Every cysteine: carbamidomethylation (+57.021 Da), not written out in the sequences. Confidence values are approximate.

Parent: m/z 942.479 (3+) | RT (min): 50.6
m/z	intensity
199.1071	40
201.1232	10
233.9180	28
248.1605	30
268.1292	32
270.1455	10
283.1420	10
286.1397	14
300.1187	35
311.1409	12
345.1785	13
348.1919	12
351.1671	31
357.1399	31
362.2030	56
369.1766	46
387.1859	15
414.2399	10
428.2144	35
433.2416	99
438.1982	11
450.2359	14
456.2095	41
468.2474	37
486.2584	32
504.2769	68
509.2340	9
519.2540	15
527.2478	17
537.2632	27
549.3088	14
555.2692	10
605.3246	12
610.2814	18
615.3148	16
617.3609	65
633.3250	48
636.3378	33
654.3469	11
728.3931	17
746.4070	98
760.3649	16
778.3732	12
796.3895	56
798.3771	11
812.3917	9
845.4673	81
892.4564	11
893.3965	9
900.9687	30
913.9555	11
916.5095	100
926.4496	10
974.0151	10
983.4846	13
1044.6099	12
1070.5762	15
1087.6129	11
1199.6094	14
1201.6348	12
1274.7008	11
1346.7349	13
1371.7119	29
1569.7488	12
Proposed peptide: [Carbamyl]-SVPTSTVFYPSDGVATEKAVELAANTK
Confidence: 90%
PTMs: carbamylation on the N-terminus; Molecular formula: C124H197N31O44; Theoretical neutral mass: 2824.4131 Da; From protein: Transketolase (TKT, P29401); Taxon: Homo sapiens; Observed mass: 2824.415 Da; Residues the ladder does not order: S1-T4, S5-Y9, P10-A15, T16-E17, T26-K27
Matched peaks: 199.1071 = internal-PT | 201.1232 = internal-TV | 248.1605 = y2 | 268.1292 = internal-PTS-H2O | 283.1420 = internal-FY-CO | 286.1397 = internal-PTS | 300.1187 = internal-PSD | 311.1409 = internal-FY | 345.1785 = y3-NH3 | 348.1919 = internal-TVF | 357.1399 = internal-PSDG | 362.2030 = y3 | 387.1859 = internal-PTST | 428.2144 = b4 | 433.2416 = y4 | 456.2095 = internal-PSDGV | 486.2584 = internal-PTSTV | 504.2769 = y5 | 527.2478 = internal-PSDGVA | 617.3609 = y6 | 633.3250 = internal-PTSTVF | 728.3931 = y7-H2O | 746.4070 = y7 | 845.4673 = y8 | 892.4564 = y18-NH3(2+) | 900.9687 = y18(2+) | 916.5095 = y9 | 1044.6099 = y10 | 1199.6094 = y23(2+) | 1274.7008 = y12

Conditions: Derived from Homo sapiens. Recorded for this sample: material: lung tissue; clinical group: lung squamous cell carcinoma tumor; method: label-free LC-MS/MS, Q Exactive, basic reversed-phase fractionation; fraction: bRPLC fraction 08. Proteins were subjected to digestion with trypsin. The method of fragmentation was HCD.